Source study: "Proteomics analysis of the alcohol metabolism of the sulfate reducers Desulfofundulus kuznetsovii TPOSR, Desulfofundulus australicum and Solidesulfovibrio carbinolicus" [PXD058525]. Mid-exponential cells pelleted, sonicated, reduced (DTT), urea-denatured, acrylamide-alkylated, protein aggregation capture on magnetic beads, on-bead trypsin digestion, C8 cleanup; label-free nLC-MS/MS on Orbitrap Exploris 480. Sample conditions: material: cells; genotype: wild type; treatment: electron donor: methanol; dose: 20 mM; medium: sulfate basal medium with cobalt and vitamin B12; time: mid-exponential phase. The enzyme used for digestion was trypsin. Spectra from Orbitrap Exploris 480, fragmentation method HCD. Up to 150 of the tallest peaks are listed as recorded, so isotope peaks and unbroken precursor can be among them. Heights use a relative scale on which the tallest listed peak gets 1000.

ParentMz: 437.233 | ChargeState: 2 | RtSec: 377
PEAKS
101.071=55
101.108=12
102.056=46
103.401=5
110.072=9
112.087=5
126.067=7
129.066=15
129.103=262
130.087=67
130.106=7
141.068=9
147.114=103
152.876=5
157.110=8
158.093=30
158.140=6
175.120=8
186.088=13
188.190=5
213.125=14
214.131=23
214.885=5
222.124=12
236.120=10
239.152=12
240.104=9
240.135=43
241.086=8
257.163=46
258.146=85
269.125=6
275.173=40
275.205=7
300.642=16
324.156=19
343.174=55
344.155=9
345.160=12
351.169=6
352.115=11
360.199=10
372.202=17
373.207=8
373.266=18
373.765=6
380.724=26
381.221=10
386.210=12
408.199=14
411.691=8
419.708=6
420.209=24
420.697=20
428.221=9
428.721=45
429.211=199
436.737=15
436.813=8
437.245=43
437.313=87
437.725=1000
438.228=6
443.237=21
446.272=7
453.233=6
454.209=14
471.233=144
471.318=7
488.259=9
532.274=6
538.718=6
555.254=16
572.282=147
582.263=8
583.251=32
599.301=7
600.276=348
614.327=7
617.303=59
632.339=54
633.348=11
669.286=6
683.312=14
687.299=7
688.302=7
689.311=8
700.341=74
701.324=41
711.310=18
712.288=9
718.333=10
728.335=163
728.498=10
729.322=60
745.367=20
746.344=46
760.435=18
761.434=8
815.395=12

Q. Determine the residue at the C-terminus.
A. Lysine (K)

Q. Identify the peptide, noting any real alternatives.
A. RGQEQQK - 98%

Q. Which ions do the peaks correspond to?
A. 147.114 y1, 275.173 y2, 532.274 y4, 214.131 b2, 471.233 b4, 236.120 b4^2, 129.103 y1-18, 130.087 y1-17, 257.163 y2-18, 258.146 y2-17, 386.210 y3-17, 454.209 b4-17, 582.263 b5-17, 443.237 a4, 428.721 prec-17^2, 101.071 Q immonium, 101.108 K immonium, 102.056 E immonium, 112.087 R-17 immonium, 130.106 y1-18 13C

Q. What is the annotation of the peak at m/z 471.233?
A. The peak at m/z 471.233 comes from b4, that is, the first 4 residues (RGQE), charge 1+.